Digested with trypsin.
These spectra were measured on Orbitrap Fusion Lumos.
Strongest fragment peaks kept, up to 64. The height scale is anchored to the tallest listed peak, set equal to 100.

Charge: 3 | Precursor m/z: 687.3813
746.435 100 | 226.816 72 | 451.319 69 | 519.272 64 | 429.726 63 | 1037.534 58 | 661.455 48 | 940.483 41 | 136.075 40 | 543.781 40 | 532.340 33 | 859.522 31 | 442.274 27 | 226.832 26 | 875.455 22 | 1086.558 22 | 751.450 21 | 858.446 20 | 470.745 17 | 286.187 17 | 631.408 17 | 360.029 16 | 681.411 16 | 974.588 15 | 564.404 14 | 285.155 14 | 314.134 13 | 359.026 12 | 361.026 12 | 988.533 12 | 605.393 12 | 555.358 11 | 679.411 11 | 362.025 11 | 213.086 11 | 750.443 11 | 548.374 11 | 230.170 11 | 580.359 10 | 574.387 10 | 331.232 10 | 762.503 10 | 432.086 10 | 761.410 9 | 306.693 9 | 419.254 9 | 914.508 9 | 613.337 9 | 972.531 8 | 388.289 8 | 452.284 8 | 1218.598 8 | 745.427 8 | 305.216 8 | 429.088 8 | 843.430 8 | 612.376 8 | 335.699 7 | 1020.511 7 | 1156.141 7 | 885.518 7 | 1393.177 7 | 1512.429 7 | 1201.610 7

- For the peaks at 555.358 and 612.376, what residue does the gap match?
  The residue matching the gap of 57.018 is glycine (G), residue mass 57.021.

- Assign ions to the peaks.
  451.319 -> y1 | 564.404 -> y2 | 661.455 -> y3 | 331.232 -> y3^2 | 762.503 -> y4 | 974.588 -> y6 | 442.274 -> b1 | 555.358 -> b2 | 612.376 -> b3 | 306.693 -> b3^2 | 858.446 -> b5 | 429.726 -> b5^2 | 1086.558 -> b7 | 543.781 -> b7^2 | 859.522 -> y5-H2O | 314.134 -> internal PDT | 305.216 -> tag ion

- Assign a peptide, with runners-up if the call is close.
  (tmtpro)-HLGMDIDPDTPLK(tmtpro) 0.99
Probably mixed in: (tmtpro)-GGIVDIYPPTENQPVR (3+, m/z 687.04): 419.254 -> b2 | 532.340 -> b3 | 613.337 -> y5 | 631.408 -> b4 | 746.435 -> b5 | 843.430 -> y7 | 940.483 -> y8 | 1037.534 -> y9